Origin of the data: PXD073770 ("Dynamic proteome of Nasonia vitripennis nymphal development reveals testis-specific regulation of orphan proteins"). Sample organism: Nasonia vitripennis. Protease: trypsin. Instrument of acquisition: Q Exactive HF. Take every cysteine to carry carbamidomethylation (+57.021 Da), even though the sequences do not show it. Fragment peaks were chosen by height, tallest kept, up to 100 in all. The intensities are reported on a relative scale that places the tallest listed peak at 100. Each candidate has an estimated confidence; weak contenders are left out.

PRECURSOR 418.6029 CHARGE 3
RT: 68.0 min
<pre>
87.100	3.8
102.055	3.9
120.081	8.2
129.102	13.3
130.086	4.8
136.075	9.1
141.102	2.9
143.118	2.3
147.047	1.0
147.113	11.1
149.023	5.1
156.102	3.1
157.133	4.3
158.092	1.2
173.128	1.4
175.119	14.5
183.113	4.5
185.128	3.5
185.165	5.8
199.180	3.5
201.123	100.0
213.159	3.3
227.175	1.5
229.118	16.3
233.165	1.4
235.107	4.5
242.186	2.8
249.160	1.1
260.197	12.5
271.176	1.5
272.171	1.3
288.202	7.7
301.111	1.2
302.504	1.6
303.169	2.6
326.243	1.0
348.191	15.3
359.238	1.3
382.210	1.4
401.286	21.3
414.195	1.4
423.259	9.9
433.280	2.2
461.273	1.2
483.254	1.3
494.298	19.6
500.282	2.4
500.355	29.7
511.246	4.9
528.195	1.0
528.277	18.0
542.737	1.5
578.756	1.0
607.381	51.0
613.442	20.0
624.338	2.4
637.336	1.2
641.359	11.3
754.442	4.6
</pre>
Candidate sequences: {"KVGNELLVLLR": "almost certain, 99%"}
Modified residues: none; Formula: C57H104N16O15; Intensity explained: 30%; Cleavages seen: 6 of 10; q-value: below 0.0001; Taxon: Nasonia vitripennis; Neutral mass: 1252.787 Da; Order taken from the database: K1-E5
Peak assignments: 175.119 [y1]; 288.202 [y2]; 401.286 [y3]; 500.355 [y4]; 613.442 [y5]; 528.277 [b5]; 641.359 [b6]; 754.442 [b7]; 158.092 [y1-NH3]; 271.176 [y2-NH3]; 382.210 [b4-NH3]; 511.246 [b5-NH3]; 624.338 [b6-NH3]; 500.282 [a5]; 301.111 [internal-GNE]; 326.243 [internal-LLV]; 414.195 [internal-GNEL]; 102.055 [immonium E]